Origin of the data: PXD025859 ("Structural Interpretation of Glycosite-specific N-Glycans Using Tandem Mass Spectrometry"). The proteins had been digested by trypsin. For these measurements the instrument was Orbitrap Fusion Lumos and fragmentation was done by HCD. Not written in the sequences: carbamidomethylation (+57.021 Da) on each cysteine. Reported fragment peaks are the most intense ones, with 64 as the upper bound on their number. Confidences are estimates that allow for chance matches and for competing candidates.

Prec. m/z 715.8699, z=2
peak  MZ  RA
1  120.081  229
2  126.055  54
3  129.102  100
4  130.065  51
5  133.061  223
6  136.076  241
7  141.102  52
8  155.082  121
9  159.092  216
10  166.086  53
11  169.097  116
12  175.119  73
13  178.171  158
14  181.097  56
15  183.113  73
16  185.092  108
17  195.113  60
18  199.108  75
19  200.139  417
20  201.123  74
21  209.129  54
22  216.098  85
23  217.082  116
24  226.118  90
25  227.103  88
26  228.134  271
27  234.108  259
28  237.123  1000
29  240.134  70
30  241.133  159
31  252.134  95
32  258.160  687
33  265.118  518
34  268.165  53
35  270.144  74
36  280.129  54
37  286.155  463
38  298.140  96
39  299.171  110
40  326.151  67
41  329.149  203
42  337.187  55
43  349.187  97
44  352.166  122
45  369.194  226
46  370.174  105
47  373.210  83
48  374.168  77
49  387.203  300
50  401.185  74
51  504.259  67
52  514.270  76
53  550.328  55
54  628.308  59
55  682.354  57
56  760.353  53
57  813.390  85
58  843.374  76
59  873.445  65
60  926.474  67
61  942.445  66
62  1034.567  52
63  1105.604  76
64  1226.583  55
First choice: NIANPTAMLLSATN
Confidence: 0.99
Chemical formula: C60H103N17O21S; Calculated mass: 1429.7235 Da; Matched intensity: 19%; Backbone bonds with an ion: 7 of 13; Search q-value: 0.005; Protein match: Isocitrate dehydrogenase [NAD] subunit, mitochondrial (Idh3b, Q91VA7); Species: Mus musculus; Specificity: one end was not made by the enzyme; Order not shown by the fragments: N1-I2, N4-A7, L10-A12
Assignments: 200.139 = a2; 228.134 = b2; 234.108 = y2; 133.061 = y1; 217.082 = y2-NH3; 299.171 = b3; 813.390 = b8; 216.098 = y2-H2O; 374.168 = y4-H2O; 926.474 = b9; 682.354 = b7